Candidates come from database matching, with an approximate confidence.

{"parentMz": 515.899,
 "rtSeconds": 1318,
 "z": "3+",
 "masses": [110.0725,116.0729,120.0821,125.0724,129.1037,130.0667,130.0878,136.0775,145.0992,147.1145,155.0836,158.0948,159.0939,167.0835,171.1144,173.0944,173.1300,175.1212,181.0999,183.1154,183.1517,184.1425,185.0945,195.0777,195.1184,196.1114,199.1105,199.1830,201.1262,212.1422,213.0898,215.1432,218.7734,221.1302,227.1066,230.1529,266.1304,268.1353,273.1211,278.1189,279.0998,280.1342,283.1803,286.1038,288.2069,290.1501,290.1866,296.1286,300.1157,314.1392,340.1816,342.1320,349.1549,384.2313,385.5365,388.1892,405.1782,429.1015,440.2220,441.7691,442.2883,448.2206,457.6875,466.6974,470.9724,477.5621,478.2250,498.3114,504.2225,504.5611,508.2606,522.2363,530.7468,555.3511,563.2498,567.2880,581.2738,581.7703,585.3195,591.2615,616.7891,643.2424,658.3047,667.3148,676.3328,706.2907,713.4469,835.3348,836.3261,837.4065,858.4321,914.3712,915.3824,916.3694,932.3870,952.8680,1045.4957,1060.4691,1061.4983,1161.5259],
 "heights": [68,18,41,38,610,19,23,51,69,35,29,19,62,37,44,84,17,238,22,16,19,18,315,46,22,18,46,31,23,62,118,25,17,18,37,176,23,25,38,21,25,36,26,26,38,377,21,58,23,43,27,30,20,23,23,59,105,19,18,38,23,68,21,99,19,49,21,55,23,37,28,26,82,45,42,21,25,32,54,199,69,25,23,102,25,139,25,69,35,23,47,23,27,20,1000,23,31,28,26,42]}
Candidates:
1. DPTATKPEDWDDR (confident, 99%)
Chemical formula: C65H96N18O26 | Calculated mass: 1544.6743 Da | Cleavages seen: 12 of 12 | Species: Drosophila melanogaster | Observed mass: 1544.675 Da
Peak assignments:
145.0992 internal TA-CO
155.0836 internal TA-H2O
158.0948 y1-NH3
159.0939 imm. W
171.1144 internal PT-CO
173.0944 internal TA
175.1212 y1
181.0999 internal PT-H2O
185.0945 a2
195.0777 b2-H2O
199.1105 internal PT
212.1422 internal TK-H2O
213.0898 b2
227.1066 internal PE
230.1529 internal TK
273.1211 y2-NH3
290.1501 y2
314.1392 b3
342.1320 internal PED
405.1782 y3
457.6875 y7-H2O 2+
466.6974 y7 2+
477.5621 y12 3+
478.2250 b9 2+
522.2363 y8-NH3 2+
530.7468 y8 2+
581.2738 y9 2+
581.7703 y9 2+ M+1
591.2615 y4
616.7891 y10 2+
643.2424 internal PEDWD
658.3047 y11-H2O 2+
667.3148 y11 2+
706.2907 y5
835.3348 y6
914.3712 y7-H2O
932.3870 y7
1161.5259 y9

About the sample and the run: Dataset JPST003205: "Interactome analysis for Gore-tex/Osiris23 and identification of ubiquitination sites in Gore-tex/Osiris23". Sample source (organism): Drosophila melanogaster. The sample: strain: Schneider 2 (S2) cells; material: cultured cells; medium: Sf-900II serum-free medium. Peptides were produced with trypsin as the protease.